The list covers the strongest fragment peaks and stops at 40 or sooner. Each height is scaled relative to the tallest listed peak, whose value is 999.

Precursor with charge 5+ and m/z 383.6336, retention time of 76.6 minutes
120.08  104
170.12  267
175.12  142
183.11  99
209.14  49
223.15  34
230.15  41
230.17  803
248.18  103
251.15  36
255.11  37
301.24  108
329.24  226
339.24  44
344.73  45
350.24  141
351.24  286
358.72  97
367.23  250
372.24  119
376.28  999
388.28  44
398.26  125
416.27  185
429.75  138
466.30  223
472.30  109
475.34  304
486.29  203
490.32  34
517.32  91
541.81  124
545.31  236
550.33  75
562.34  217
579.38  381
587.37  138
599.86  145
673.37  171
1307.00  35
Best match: [TMT6plex]-HVLHVQLN[Deamidated]RPNK[TMT6plex]
Est. probability: 0.98
Other contenders: none found
Mods: a TMT 6/10/11-plex tag on the N-terminus, deamidation on N8 and a TMT 6/10/11-plex tag on K12
Elemental formula: C80[13C]8H146N24[15N]2O21
Theoretical neutral mass: 1913.1365 Da
Mass error: -2.5 ppm
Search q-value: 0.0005
Organism: Homo sapiens
Measured neutral mass: 1913.132 Da
Residues the ladder does not order: none
Peak identities: LH-CO internal at 223.15; tag ion at 230.17; LH internal at 251.15; a1 at 339.24; b4++ at 358.72; b1 at 367.23; y4++ at 372.24; y1 at 376.28; y5++ at 429.75; b2 at 466.30; y6++ at 486.29; y2 at 490.32; y7-NH3++ at 541.81; y7++ at 550.33; b3 at 579.38; y3 at 587.37; y8++ at 599.86

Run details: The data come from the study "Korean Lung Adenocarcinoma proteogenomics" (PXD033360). The specimen is from Homo sapiens. The enzyme used for digestion was trypsin. The spectra come from Q Exactive, and fragmentation was by HCD.